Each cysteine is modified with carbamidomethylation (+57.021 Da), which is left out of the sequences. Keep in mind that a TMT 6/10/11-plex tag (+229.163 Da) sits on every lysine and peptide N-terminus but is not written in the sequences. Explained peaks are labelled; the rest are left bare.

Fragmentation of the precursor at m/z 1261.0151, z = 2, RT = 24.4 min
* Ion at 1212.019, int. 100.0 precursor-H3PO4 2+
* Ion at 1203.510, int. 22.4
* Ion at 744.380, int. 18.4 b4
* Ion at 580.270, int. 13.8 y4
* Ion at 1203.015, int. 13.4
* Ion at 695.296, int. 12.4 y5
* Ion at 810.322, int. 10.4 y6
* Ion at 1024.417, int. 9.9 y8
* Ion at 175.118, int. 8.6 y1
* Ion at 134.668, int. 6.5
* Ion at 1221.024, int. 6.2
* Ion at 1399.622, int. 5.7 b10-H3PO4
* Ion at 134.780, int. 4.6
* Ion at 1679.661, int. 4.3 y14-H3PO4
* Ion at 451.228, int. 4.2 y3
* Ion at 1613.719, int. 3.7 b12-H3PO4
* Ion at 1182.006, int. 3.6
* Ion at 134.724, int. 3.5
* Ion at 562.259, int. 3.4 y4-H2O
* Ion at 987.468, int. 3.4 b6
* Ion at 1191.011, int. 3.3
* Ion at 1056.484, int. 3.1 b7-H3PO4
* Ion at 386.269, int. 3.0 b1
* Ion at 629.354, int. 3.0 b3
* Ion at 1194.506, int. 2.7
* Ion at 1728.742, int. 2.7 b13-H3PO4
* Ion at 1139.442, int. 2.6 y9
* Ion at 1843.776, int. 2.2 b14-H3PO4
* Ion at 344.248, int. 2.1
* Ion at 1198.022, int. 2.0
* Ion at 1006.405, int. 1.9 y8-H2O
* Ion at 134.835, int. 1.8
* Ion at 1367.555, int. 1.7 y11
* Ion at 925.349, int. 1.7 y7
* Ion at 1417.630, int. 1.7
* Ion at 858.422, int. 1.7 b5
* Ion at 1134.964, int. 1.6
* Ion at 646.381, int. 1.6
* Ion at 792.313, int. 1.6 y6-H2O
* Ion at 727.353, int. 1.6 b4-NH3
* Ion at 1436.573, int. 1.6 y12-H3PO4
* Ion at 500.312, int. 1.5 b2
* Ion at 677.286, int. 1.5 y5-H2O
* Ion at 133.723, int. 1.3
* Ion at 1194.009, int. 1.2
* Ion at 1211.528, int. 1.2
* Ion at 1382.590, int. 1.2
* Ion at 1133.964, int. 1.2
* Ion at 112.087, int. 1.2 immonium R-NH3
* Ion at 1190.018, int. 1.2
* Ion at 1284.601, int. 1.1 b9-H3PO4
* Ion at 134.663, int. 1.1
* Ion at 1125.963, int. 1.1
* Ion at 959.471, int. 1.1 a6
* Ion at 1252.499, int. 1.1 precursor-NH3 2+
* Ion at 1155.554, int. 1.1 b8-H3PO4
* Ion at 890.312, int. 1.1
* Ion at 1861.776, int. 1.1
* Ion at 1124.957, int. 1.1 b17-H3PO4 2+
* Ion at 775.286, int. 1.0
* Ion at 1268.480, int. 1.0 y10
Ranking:
- RNEDNES[+79.9663]VEDVDDDEFER - 0.99
Modified residues: phosphorylation on S7; Error: +1.1 ppm; Backbone bonds with an ion: 16 of 17; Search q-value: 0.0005; Protein match: CCAAT/enhancer-binding protein zeta (cebpz, F1R9Z2); Taxon: Danio rerio; Precursor neutral mass: 2520.016 Da; Residues whose order the peaks leave open: F16-E17

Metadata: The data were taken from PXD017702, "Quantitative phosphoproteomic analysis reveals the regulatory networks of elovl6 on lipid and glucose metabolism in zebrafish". Species of origin: Danio rerio. Conditions of this sample: material: liver; extract: IMAC phosphopeptide enrichment; tmt mix: wild type and elovl6 knockout livers. Proteolysis: trypsin. Setup: Q Exactive Plus, HCD.